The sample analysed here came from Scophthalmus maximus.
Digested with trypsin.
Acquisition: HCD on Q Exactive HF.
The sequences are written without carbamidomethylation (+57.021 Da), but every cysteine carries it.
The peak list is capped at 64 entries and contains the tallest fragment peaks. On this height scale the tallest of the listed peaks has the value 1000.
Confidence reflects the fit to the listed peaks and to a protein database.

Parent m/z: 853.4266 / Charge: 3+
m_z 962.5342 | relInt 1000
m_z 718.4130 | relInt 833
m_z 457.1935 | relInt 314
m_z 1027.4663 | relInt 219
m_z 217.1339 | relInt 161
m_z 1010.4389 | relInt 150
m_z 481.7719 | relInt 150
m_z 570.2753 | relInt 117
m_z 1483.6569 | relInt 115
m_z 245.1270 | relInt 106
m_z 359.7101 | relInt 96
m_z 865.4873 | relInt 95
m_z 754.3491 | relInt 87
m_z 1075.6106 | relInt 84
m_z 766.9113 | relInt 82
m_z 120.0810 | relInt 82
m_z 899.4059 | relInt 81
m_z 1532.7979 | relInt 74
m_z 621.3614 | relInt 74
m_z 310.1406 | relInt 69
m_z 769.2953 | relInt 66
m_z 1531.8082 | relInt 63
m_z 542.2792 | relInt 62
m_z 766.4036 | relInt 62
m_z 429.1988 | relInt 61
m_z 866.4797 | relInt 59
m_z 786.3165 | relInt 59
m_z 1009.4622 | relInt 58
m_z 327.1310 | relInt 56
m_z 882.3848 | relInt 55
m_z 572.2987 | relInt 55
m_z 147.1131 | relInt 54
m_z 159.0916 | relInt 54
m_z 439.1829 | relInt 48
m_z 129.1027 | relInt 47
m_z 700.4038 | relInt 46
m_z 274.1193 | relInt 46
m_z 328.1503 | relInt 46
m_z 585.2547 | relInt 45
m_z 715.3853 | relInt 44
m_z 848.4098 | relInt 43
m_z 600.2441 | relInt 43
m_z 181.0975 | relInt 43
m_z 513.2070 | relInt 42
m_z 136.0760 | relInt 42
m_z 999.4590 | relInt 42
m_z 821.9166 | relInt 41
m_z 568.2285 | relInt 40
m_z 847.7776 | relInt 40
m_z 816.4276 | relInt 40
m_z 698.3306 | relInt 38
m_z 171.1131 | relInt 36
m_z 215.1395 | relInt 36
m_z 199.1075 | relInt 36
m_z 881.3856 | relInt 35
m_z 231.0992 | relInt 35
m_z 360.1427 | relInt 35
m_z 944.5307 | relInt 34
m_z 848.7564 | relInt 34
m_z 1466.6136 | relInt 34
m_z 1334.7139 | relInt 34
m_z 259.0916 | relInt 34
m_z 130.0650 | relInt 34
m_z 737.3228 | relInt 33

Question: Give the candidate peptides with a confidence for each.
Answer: WSPDNWLQPTEELPFPPLYTK, probability 0.99

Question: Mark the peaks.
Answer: {"imm. F": 120.0810, "y(1)-H2O": 129.1027, "imm. Y": 136.0760, "y(1)": 147.1131, "imm. W": 159.0916, "PT-CO internal": 171.1131, "PT-H2O internal": 181.0975, "PT internal": 199.1075, "PF-CO internal": 217.1339, "TE internal": 231.0992, "PF internal": 245.1270, "EE internal": 259.0916, "b(2)": 274.1193, "PTE-H2O internal": 310.1406, "PDN internal": 327.1310, "PTE internal": 328.1503, "y(6)^2+": 359.7101, "TEE internal": 360.1427, "PTEE internal": 457.1935, "y(8)^2+": 481.7719, "PDNW internal": 513.2070, "PTEEL internal": 570.2753, "b(5)": 600.2441, "y(5)": 621.3614, "y(6)-H2O": 700.4038, "PFPPLY internal": 715.3853, "y(6)": 718.4130, "PDNWLQ internal": 754.3491, "y(13)^2+": 766.4036, "y(13)^2+ 13C": 766.9113, "b(6)-NH3": 769.2953, "b(6)": 786.3165, "y(14)-NH3^2+": 821.9166, "y(7)": 865.4873, "b(7)-H2O": 881.3856, "b(7)-NH3": 882.3848, "b(7)": 899.4059, "y(8)-H2O": 944.5307, "y(8)": 962.5342, "b(8)-H2O": 1009.4622, "b(8)-NH3": 1010.4389, "b(8)": 1027.4663, "y(9)": 1075.6106, "b(12)-NH3": 1466.6136, "b(12)": 1483.6569, "y(13)": 1531.8082}

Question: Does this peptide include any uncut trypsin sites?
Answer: No missed sites.

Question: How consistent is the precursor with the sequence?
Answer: That is an error of +2.0 ppm, since the calculated m/z is 853.4249.

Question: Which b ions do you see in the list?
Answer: b2, b5, b6, b7, b8 and b12.

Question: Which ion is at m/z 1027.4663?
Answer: The signal at m/z 1027.4663 is annotated b(8): the first 8 residues (WSPDNWLQ), charge 1+.